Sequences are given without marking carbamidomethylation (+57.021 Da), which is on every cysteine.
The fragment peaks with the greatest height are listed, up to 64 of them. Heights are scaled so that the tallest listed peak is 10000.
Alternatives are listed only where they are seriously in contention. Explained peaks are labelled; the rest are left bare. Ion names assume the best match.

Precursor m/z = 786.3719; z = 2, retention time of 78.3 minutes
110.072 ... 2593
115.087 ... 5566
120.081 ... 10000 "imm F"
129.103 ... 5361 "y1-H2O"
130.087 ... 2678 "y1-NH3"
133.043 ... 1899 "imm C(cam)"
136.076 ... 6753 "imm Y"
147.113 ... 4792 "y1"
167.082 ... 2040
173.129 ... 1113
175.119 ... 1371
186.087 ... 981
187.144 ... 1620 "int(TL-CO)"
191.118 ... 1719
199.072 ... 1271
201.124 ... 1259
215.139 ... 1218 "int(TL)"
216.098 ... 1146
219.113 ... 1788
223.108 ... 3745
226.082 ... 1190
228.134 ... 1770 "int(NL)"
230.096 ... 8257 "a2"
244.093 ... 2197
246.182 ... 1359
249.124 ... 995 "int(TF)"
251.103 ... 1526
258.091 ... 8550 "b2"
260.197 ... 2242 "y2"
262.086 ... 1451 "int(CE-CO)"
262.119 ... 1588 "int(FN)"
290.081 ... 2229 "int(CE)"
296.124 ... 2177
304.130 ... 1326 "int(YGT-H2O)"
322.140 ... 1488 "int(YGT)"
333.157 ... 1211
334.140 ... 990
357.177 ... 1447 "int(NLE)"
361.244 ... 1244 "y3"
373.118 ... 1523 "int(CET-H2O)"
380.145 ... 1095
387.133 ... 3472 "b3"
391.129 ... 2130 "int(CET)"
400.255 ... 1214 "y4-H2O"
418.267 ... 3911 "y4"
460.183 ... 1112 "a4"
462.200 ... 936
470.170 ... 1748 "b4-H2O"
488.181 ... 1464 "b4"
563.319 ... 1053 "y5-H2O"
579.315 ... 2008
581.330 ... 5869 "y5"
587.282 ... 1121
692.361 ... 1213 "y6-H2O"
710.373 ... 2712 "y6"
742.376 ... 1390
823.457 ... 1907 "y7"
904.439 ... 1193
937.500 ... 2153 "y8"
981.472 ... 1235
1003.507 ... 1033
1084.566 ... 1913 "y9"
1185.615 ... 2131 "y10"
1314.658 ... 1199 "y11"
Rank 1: PCETFNLEYGTLK (0.99)
Formula: C70H106N16O23S | Monoisotopic mass: 1570.7337 Da | Backbone bonds with an ion: 11 of 12 | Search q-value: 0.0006

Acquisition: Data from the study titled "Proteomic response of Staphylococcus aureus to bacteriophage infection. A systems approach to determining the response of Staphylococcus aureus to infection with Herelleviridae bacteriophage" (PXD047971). The material is from Staphylococcus aureus. Conditions of this sample: strain: SA191REV (sequence type 239); material: cells; medium: LB. For digestion, trypsin was used. Instrument for these spectra: Q Exactive HF.